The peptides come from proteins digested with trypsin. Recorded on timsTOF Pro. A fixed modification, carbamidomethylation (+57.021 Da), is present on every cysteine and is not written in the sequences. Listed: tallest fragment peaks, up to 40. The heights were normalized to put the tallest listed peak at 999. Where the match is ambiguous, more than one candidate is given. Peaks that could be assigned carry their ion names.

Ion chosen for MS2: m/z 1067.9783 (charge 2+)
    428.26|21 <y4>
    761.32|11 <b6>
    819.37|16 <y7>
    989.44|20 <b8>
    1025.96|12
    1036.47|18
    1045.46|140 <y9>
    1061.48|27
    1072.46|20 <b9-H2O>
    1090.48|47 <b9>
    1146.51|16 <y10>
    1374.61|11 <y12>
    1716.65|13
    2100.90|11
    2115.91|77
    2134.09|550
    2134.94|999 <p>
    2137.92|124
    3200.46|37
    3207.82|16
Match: WMLNSEDLTPEDEM(ox)PVGR
Probability: 90%
PTMs: oxidation on M14; Chemical formula: C90H139N23O33S2; Calculated mass: 2133.9347 Da; Error: +3.4 ppm; Matched intensity: 60%; Bond coverage: 5 of 17; Order not shown by the fragments: W1-E6, D7-L8, P10-E11, D12-M14, P15-R18